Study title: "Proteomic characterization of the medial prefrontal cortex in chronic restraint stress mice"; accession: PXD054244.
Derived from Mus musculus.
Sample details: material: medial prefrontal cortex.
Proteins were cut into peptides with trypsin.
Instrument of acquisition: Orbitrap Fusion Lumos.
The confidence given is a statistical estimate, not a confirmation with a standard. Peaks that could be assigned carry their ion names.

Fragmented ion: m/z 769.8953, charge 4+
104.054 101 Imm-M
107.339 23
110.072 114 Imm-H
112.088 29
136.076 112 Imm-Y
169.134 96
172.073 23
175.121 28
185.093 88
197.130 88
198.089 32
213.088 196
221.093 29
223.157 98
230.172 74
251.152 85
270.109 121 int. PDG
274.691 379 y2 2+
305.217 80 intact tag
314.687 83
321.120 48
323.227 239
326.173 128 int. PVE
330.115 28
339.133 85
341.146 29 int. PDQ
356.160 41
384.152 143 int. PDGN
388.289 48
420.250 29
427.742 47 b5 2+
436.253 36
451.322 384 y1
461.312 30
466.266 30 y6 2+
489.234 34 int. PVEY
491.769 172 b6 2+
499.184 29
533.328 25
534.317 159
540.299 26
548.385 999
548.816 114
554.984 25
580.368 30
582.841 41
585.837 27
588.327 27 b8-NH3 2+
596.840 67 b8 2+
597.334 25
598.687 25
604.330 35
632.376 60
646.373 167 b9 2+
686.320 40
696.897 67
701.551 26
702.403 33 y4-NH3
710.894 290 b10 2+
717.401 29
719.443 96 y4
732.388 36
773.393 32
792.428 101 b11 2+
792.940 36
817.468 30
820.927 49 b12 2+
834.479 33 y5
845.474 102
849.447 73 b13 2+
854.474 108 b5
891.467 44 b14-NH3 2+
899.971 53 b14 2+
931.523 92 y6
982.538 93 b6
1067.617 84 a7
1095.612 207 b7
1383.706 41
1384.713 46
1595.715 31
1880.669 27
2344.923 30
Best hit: (+304.21)-HISPDQLPVEYGGTMTDPDGNPK(+304.21)
P(correct): 0.99
PTMs: a TMTpro tag on the N-terminus and a TMTpro tag on K23
Formula: C122[13C]14H212N30[15N]4O44S
Matched intensity: 48%
Bond coverage: 15 of 22
Source protein: SEC14-like protein 2 (Sec14l2, Q99J08)
Order taken from the database: H1-D5, M15-D17, G20-N21